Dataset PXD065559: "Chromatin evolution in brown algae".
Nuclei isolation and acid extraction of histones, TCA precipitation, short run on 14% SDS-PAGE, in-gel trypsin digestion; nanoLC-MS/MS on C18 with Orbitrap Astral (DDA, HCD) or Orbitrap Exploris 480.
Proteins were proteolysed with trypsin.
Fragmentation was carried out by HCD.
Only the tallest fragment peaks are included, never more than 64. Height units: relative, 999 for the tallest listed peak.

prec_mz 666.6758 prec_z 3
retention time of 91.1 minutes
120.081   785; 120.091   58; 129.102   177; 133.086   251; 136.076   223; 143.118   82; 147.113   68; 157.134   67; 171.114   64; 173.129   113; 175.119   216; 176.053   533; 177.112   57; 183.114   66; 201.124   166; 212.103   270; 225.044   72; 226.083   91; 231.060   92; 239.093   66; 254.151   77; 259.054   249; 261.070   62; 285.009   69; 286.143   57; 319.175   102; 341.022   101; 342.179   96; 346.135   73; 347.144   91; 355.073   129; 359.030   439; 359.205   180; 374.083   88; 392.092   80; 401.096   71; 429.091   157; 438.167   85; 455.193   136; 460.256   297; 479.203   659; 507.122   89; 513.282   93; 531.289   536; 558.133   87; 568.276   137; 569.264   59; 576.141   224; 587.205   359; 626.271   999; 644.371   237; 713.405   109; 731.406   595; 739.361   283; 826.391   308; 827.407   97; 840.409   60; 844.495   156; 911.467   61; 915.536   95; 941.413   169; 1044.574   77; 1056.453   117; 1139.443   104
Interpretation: [Formyl]-TNPNLGLDTEALSLATPSR
How sure: fairly high
Alternatives: none
Modifications: formylation on the N-terminus; Formula: C84H140N24O32; Theoretical neutral mass: 1997.0065 Da; Mass error: -0.5 ppm; Matched intensity: 27%; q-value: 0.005; Measured neutral mass: 1997.006 Da; Stretches of unproven order: T1-N4, G6-T9, P17-S18
Peaks accounted for: 175.119 is y1, 359.205 is y3, 460.256 is y4, 531.289 is y5, 644.371 is y6, 731.406 is y7, 844.495 is y8, 915.536 is y9, 1044.574 is y10, 455.193 is b4, 568.276 is b5, 342.179 is y3-NH3, 513.282 is y5-H2O, 713.405 is y7-H2O, 226.083 is b2-H2O, 438.167 is b4-NH3, 286.143 is internal-GLD